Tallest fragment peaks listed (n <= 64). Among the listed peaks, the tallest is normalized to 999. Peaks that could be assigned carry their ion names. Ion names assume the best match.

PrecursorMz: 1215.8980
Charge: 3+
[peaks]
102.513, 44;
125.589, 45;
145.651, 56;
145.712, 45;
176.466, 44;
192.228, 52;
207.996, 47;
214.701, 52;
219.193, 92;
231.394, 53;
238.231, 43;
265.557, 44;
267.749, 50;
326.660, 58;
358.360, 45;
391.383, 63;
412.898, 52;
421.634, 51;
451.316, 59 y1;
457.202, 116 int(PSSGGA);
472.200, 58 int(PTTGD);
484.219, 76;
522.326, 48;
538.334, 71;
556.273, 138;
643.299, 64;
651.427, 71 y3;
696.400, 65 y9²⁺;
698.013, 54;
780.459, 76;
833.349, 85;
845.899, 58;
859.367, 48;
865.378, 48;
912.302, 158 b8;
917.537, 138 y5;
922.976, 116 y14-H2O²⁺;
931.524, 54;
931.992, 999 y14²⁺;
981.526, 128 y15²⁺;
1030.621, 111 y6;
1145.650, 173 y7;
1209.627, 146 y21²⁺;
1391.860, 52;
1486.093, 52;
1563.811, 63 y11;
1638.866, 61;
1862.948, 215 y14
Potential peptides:
  [Acetyl]-ASSM[Oxidation]SM[Oxidation]NETGASPSSGGAVPTTGDFVDLHELSK[iTRAQ8plex] (strong)
Modified residues: acetylation on the N-terminus, oxidation on M4, oxidation on M6 and an iTRAQ 8-plex tag on K33
Chemical formula: C144[13C]7H241N40[15N]O59S2
Theoretical neutral mass: 3644.6765 Da
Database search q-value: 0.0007
Protein match: Uncharacterized protein (PTTT1_LOCUS60, A0A8J9T3R9)
Species: Phaeodactylum tricornutum
Measured neutral mass: 3644.672 Da
Residues the ladder does not order: A1-E8, T9-S12, P13-A18, P20-T22, G23-D24, F25-V26, H29-E30, L31-S32

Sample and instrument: The sample is from Phaeodactylum tricornutum. Experimental condition: material: cells. The protease used was trypsin. Data were collected on LTQ Orbitrap Velos.